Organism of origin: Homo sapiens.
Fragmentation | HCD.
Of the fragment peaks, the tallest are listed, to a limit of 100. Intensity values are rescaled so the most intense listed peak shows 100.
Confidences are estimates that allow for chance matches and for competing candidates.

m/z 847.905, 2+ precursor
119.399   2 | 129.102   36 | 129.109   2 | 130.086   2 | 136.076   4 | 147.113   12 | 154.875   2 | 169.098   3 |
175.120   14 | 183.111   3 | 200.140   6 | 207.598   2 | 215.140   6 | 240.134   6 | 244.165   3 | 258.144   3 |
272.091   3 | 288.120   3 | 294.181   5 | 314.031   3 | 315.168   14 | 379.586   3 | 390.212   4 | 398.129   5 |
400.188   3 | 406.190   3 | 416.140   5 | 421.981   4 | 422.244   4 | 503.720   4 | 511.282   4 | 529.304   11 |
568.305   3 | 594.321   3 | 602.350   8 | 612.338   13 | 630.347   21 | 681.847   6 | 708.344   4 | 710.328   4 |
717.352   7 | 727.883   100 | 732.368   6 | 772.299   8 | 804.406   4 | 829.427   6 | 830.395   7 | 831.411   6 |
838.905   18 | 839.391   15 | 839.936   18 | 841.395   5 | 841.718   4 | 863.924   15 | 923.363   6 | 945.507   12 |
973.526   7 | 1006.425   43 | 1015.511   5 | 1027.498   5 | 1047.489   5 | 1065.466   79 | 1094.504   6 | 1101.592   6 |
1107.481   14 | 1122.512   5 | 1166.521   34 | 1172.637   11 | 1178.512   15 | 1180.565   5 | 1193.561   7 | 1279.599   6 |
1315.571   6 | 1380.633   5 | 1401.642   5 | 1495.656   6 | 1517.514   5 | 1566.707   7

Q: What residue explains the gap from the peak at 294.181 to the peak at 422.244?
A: The difference is 128.063, which corresponds to glutamine (Q), residue mass 128.059.

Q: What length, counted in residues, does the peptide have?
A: Length: 14 residues.

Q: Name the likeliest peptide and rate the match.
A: {"KADTLTPEEC(+57.02)QQFK": "near certain, 99%"}

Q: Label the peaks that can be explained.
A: 129.102 is y1-18; 130.086 is y1-17; 147.113 is y1; 183.111 is b2-17; 200.140 is b2; 288.120 is int(ADT); 294.181 is y2; 315.168 is b3; 422.244 is y3; 511.282 is b5-18; 529.304 is b5; 602.350 is a6; 612.338 is b6-18; 630.347 is b6; 710.328 is y5; 772.299 is int(PEEC(+57.02)QQ); 838.905 is precursor-18^2+; 839.391 is precursor-17^2+; 1065.466 is y8; 1166.521 is y9; 1279.599 is y10; 1380.633 is y11; 1401.642 is b12; 1495.656 is y12; 1566.707 is y13

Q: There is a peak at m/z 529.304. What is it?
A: The signal at m/z 529.304 is annotated b5: the first 5 residues (KADTL), charge 1+.

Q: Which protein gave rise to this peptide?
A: Septin-7 (SEPTIN7, Q16181), residues 195 to 208.